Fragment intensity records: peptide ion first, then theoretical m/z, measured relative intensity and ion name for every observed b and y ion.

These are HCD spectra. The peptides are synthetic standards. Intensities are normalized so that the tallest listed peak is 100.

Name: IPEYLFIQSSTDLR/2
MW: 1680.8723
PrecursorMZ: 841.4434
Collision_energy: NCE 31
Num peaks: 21
175.119 16 y1
211.144 23 b2
288.203 100 y2
340.187 36 b3
403.230 4 y3
503.250 67 b4
591.310 12 y5
616.334 15 b5
678.342 39 y6
763.403 23 b6
784.901 33 y13²⁺
806.400 69 y7
876.487 6 b7
919.484 62 y8
1004.545 2 b8
1066.553 88 y9
1179.637 39 y10
1342.700 27 y11
1394.684 2 b12
1471.743 18 y12
1568.796 5 y13

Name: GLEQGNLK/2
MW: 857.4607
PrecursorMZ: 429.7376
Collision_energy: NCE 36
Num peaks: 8
147.113 74 y1
171.113 78 b2
260.197 54 y2
300.155 12 b3
374.240 22 y3
431.261 100 y4
559.320 39 y5
688.362 77 y6

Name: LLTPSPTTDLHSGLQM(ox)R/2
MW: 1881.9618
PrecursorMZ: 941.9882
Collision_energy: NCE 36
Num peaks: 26
175.119 19 y1
227.175 100 b2
322.154 6 y2
328.223 20 b3
450.213 10 y3
479.250 4 y8²⁺
536.764 4 y9²⁺
587.288 11 y10²⁺
620.318 21 y5
632.333 4 b12²⁺
637.812 6 y11²⁺
686.338 65 y12²⁺
707.350 45 y6
729.854 12 y13²⁺
778.380 20 y14²⁺
781.415 17 b15²⁺
828.904 6 y15²⁺
844.409 38 y7
957.493 25 y8
1072.520 10 y9
1173.568 10 y10
1263.658 4 b12
1274.616 6 y11
1371.669 18 y12
1458.701 6 y13
1555.753 12 y14

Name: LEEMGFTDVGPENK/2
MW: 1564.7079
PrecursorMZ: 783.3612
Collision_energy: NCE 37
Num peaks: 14
147.113 8 y1
243.134 100 b2
261.156 41 y2
372.177 36 b3
390.198 2 y3
487.251 47 y4
544.273 87 y5
643.341 41 y6
758.368 17 y7
859.416 30 y8
1006.484 9 y9
1063.505 25 y10
1194.546 9 y11
1323.589 3 y12

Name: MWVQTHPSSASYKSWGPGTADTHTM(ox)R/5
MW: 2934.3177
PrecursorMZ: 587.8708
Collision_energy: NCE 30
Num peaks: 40
175.119 21 y1
212.105 10 y3²⁺
280.634 26 y4²⁺
318.127 100 b2
322.154 21 y2
331.158 69 y5²⁺
368.170 8 y10³⁺
388.671 5 y6²⁺
417.195 5 b3
423.202 36 y3
424.190 15 y7²⁺
449.203 5 y12³⁺
474.714 13 y8²⁺
520.912 5 y14³⁺
551.751 69 y10²⁺
560.261 31 y4
563.261 5 b10²⁺
575.267 5 y15³⁺
580.262 100 y11²⁺
604.277 3 y16³⁺
606.777 5 b11²⁺
644.302 5 b17³⁺
661.309 28 y5
663.309 13 b18³⁺
673.301 31 y12²⁺
685.978 5 y19³⁺
696.991 23 b19³⁺
716.817 49 y13²⁺
718.329 67 y20³⁺
764.015 10 y21³⁺
776.336 28 y6
783.361 15 b6
797.698 13 y22³⁺
847.373 18 y7
941.431 5 y17²⁺
1005.442 13 y9
1028.463 5 y19²⁺
1076.990 23 y20²⁺
1102.495 13 y10
1159.516 15 y11

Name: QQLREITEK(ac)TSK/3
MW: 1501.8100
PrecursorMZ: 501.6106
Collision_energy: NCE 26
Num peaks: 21
147.113 12 y1
234.145 9 y2
257.124 5 b2
317.674 2 y5²⁺
328.180 3 b5²⁺
335.193 12 y3
368.198 15 y6²⁺
384.722 2 b6²⁺
505.298 27 y4
567.312 35 y9²⁺
623.854 66 y10²⁺
634.341 42 y5
635.344 7 b10²⁺
655.352 5 b5
678.859 6 b11²⁺
687.883 18 y11²⁺
735.388 100 y6
768.436 1 b6
848.472 4 y7
977.515 2 y8
998.527 5 b8

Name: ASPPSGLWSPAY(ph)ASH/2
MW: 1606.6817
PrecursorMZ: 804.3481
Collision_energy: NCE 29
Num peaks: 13
156.077 6 y1
243.109 2 y2
610.320 3 b7
676.787 4 y12²⁺
725.314 100 y13²⁺
768.830 2 y14²⁺
796.399 2 b8
812.297 7 y7
998.377 6 y8
1111.461 1 y9
1168.482 2 y10
1294.550 2 b12
1352.567 5 y12

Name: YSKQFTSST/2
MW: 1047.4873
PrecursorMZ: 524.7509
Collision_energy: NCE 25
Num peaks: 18
120.066 80 y1
207.098 100 y2
251.103 29 b2
294.130 23 y3
378.190 7 b6²⁺
379.198 12 b3
395.177 28 y4
421.706 17 b7²⁺
443.219 8 y8²⁺
465.222 44 b8²⁺
542.246 13 y5
654.325 52 b5
670.304 10 y6
755.372 71 b6
798.399 60 y7
842.404 83 b7
885.431 99 y8
929.436 47 b8

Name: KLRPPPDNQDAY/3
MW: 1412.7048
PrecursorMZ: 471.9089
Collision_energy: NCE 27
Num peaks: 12
182.081 76 y1
253.118 10 y2
345.227 3 b6²⁺
398.287 14 b3
402.740 7 b7²⁺
459.761 21 b8²⁺
523.791 24 b9²⁺
581.304 100 b10²⁺
592.393 1 b5
616.823 78 b11²⁺
804.473 6 b7
918.516 3 b8

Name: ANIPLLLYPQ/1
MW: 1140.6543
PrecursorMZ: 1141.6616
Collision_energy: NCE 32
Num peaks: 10
147.076 12 y1
186.087 13 b2
244.129 96 y2
299.171 16 b3
407.193 34 y3
509.308 39 b5
622.392 100 b6
735.476 69 b7
843.497 17 y7
898.540 43 b8

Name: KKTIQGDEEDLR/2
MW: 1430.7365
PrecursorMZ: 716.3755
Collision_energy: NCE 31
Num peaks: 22
175.119 12 y1
257.197 23 b2
288.203 100 y2
358.245 8 b3
403.230 4 y3
471.329 8 b4
532.273 4 y4
572.778 1 b10²⁺
599.388 8 b5
652.328 22 y11²⁺
661.315 12 y5
771.436 5 b7
776.342 4 y6
833.364 27 y7
900.479 2 b8
961.422 25 y8
1029.521 2 b9
1074.506 18 y9
1144.548 33 b10
1175.554 53 y10
1257.632 2 b11
1303.649 4 y11

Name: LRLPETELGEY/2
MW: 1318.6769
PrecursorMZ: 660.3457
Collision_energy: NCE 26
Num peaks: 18
182.081 55 y1
270.192 6 b2
311.124 6 y2
368.145 8 y3
383.277 9 b3
420.235 10 b7²⁺
476.777 6 b8²⁺
481.229 8 y4
505.287 22 b9²⁺
569.809 22 b10²⁺
609.372 12 b5
710.420 11 b6
839.462 100 b7
937.415 4 y8
952.546 94 b8
1009.568 92 b9
1050.499 4 y9
1138.610 93 b10

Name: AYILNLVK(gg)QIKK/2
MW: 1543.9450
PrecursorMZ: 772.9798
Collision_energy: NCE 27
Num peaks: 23
147.113 17 y1
235.108 77 b2
275.208 32 y2
348.192 81 b3
388.292 9 y3
461.276 20 b4
516.350 21 y4
542.846 18 y8²⁺
575.319 16 b5
599.388 59 y9²⁺
655.930 62 y10²⁺
688.403 24 b6
737.461 14 y11²⁺
758.488 52 y5
787.471 11 b7
857.557 65 y6
970.641 44 y7
1029.609 6 b8
1084.684 100 y8
1157.668 8 b9
1197.768 62 y9
1270.752 20 b10
1310.852 13 y10

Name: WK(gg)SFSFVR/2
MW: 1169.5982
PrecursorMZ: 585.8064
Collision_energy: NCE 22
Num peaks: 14
175.119 7 y1
274.187 3 y2
421.256 2 y3
429.224 31 b2
492.767 8 y7²⁺
508.288 6 y4
516.257 5 b3
655.356 8 y5
663.325 2 b4
742.388 100 y6
750.357 2 b5
897.425 2 b6
984.526 8 y7
996.494 5 b7